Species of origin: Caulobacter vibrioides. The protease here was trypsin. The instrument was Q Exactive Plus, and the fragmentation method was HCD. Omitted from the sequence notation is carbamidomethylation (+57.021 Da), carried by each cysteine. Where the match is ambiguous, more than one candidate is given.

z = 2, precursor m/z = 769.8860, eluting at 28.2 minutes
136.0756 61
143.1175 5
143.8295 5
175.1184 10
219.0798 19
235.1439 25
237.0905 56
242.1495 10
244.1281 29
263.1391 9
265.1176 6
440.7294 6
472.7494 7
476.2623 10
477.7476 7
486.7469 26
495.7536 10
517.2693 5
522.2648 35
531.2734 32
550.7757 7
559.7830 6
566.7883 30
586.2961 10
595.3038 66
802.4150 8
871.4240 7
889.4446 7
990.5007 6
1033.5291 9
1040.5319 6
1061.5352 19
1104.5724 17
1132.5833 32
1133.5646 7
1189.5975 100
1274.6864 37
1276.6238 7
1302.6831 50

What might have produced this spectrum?
YVGRPASASTAAGLMS - 0.99

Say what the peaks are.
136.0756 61 imm Y
143.1175 5 ?
143.8295 5 ?
175.1184 10 ?
219.0798 19 y2-H2O
235.1439 25 a2
237.0905 56 y2
242.1495 10 int AGL
244.1281 29 int TAA
263.1391 9 b2
265.1176 6 ?
440.7294 6 ?
472.7494 7 ?
476.2623 10 b4
477.7476 7 ?
486.7469 26 b10-H2O(2+)
495.7536 10 b10(2+)
517.2693 5 ?
522.2648 35 b11-H2O(2+)
531.2734 32 b11(2+)
550.7757 7 ?
559.7830 6 ?
566.7883 30 b12(2+)
586.2961 10 b13-H2O(2+)
595.3038 66 b13(2+)
802.4150 8 b8
871.4240 7 ?
889.4446 7 b9
990.5007 6 b10
1033.5291 9 ?
1040.5319 6 ?
1061.5352 19 b11
1104.5724 17 ?
1132.5833 32 b12
1133.5646 7 ?
1189.5975 100 b13
1274.6864 37 a14
1276.6238 7 y14
1302.6831 50 b14

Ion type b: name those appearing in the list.
b2, b4, b8, b9, b10, b11, b12, b13 and b14.

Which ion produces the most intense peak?
m/z 1189.5975: b13, the first 13 residues (YVGRPASASTAAG), charge 1+.

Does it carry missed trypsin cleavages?
Missed sites: 0.

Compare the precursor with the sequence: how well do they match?
The theoretical m/z is 769.8852, which gives an error of +1.0 ppm.